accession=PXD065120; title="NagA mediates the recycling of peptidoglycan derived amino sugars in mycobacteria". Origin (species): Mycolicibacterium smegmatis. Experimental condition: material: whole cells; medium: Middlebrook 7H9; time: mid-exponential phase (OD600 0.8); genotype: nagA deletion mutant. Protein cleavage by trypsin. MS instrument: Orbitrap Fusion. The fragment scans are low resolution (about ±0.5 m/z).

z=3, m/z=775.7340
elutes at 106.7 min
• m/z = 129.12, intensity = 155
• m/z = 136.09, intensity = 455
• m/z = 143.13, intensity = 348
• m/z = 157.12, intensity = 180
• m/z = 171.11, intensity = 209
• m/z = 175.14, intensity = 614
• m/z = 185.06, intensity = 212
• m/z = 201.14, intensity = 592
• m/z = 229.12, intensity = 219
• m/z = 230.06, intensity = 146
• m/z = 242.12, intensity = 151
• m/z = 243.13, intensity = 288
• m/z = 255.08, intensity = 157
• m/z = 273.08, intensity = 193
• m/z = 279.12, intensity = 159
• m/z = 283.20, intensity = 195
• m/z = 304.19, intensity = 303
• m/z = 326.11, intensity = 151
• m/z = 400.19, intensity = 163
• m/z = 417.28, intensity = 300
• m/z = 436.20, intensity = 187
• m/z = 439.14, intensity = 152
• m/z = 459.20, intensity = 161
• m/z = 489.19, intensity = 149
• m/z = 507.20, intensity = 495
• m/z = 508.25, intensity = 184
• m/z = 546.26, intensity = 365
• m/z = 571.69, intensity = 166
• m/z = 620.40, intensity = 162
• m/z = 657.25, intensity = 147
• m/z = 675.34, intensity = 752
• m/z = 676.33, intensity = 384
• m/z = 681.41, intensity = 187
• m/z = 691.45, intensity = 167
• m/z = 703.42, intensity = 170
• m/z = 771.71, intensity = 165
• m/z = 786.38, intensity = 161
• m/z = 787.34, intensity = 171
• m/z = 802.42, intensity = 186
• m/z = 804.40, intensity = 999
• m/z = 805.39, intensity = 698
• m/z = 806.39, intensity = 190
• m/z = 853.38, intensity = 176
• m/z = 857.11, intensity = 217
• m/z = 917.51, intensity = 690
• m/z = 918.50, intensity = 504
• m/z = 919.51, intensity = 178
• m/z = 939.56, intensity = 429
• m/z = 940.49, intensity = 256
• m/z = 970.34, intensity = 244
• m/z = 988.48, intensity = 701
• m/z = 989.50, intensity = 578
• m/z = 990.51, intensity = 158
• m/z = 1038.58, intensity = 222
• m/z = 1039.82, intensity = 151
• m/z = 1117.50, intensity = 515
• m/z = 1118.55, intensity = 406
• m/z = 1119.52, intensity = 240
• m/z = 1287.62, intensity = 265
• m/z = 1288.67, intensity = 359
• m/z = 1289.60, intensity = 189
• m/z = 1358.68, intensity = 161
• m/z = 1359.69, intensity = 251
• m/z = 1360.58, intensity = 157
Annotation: 175.14 (y1), 703.42 (y7), 802.42 (y8), 939.56 (y9), 1038.58 (y10), 853.38 (y16++), 229.12 (b2), 507.20 (b4), 620.40 (b5), 1117.50 (b9), 1287.62 (b11), 157.12 (y1-H2O), 489.19 (b4-H2O), 201.14 (a2), 136.09 (immonium Y), 508.25 (b4 isotope), 940.49 (y9 isotope), 1118.55 (b9 isotope)
Candidates: {"DIYDLYGYNAVVHVLSASGIR": "99%"}
Modified residues: none
Molecular formula: C106H161N27O32
Share of listed intensity explained: 30%
Bonds covered: 9 of 20
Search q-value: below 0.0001
Protein match: Probable cell division protein WhiA (whiA, A0QWV9)
Species: Mycolicibacterium smegmatis
Measured neutral mass: 2324.180 Da